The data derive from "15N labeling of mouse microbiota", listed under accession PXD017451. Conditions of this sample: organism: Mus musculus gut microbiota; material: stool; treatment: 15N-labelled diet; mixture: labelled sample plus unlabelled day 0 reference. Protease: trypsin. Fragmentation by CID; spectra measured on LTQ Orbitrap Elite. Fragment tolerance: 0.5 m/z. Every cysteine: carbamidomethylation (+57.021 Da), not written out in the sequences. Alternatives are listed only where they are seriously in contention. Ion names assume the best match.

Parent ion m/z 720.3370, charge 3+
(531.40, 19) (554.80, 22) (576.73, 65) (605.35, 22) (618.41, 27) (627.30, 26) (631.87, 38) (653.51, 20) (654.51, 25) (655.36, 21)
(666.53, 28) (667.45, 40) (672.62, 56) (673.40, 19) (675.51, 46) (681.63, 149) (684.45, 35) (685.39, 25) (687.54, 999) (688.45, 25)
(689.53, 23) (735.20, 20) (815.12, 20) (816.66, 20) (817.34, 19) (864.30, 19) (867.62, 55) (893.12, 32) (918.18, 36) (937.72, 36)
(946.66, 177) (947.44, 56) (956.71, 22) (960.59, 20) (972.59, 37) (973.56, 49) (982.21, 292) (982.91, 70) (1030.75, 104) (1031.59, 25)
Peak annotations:
554.80: y9 2+
867.62: y14 2+
946.66: y16 2+
982.21: y17 2+
1030.75: y18 2+
Best hit: VPAGTTYYVVNPDNDENLR plus a sodium ion in place of a proton (+21.982 Da), site not determined
Reliability: 0.90
Measured neutral mass: 2157.989 Da